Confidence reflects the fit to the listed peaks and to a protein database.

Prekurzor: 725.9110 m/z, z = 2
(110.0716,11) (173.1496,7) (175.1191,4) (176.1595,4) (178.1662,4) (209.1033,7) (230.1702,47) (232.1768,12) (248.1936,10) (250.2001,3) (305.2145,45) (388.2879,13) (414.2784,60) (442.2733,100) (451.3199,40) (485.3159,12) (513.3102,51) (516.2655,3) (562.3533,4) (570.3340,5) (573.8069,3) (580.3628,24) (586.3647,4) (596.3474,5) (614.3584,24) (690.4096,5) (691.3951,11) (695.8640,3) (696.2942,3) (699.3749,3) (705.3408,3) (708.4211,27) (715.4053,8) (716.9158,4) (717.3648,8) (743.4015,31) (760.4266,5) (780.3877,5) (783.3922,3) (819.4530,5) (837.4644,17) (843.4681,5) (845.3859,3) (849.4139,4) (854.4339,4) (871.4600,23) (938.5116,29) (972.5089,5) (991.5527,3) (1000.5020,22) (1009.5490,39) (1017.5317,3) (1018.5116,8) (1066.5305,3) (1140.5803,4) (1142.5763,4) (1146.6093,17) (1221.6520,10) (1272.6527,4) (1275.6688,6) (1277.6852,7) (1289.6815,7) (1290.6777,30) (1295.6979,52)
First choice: [TMTpro]-HATEQEK[TMTpro]
P(correct): 0.99
PTMs: a TMTpro tag on the N-terminus and a TMTpro tag on K7; Molecular formula: C50[13C]14H105N13[15N]4O20; Monoisotopic mass: 1449.8073 Da; Mass error: +0.1 ppm; Bonds covered: 6 of 6
What each peak is: 451.3199 = y1, 580.3628 = y2, 708.4211 = y3, 837.4644 = y4, 938.5116 = y5, 1009.5490 = y6, 442.2733 = b1, 513.3102 = b2, 614.3584 = b3, 743.4015 = b4, 871.4600 = b5, 1000.5020 = b6, 562.3533 = y2-H2O, 690.4096 = y3-H2O, 691.3951 = y3-NH3, 819.4530 = y4-H2O, 596.3474 = b3-H2O, 854.4339 = b5-NH3, 414.2784 = a1, 485.3159 = a2, 586.3647 = a3, 715.4053 = a4, 843.4681 = a5, 972.5089 = a6, 110.0716 = imm(H), 305.2145 = whole tag

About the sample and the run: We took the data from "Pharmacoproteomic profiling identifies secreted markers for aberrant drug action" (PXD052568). Sample source (organism): Homo sapiens. Recorded for this sample: strain: HepaRG. Cleaved with trypsin.